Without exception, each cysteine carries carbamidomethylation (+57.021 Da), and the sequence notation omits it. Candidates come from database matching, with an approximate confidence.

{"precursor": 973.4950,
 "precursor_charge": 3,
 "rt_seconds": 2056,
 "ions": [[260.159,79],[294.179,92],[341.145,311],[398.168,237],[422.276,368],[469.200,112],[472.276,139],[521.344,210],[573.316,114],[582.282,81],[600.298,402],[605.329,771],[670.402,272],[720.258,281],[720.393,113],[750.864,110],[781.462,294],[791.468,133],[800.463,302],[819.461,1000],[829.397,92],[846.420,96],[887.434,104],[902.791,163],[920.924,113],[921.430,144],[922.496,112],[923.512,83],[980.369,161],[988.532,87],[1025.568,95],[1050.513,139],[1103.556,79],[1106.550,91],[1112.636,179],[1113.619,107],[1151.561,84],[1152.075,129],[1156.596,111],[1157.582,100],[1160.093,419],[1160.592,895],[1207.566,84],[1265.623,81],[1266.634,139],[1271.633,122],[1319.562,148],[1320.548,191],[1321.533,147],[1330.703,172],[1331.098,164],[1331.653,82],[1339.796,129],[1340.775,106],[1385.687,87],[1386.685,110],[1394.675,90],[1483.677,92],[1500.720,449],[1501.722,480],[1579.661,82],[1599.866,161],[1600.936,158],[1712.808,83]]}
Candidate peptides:
1. TIKETFVPPVKVPYPFMDNDPNEGAI (confidence 90%)
Modified residues: none | Elemental formula: C135H204N30O40S | Calculated mass: 2917.4572 Da | Mass error: +2.1 ppm | Share of listed intensity explained: 49% | Bonds covered: 10 of 25 | Measured neutral mass: 2917.463 Da
Annotated peaks:
  260.159 y3
  294.179 int(VPP)
  341.145 int(PNE)
  398.168 int(PNEG)
  422.276 int(PPVK)
  472.276 b4
  521.344 int(PPVKV)
  573.316 b5
  582.282 y6-H2O
  600.298 y6
  670.402 b12++
  720.393 b6
  791.468 b14-H2O++
  800.463 b14++
  819.461 b7
  1050.513 y19++
  1112.636 b10
  1151.561 b20-NH3++
  1160.093 b20++
  1160.592 b20++ isotope
  1265.623 b22++
  1319.562 y12
  1339.796 b12
  1385.687 b25-NH3++
  1579.661 y14

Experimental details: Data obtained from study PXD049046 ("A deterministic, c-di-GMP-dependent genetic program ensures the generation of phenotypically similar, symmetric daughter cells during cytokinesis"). Organism of origin: Myxococcus xanthus. Recorded for this sample: material: cells; treatment: biotin 100 µM and cephalexin 35 µg/ml; time: 4 h; medium: 1% CTT liquid medium; extract: streptavidin enrichment of biotinylated proteins, on-bead tryptic digest. For digestion, trypsin was used. The mass spectrometer used was Orbitrap Exploris 480, with HCD as the fragmentation method.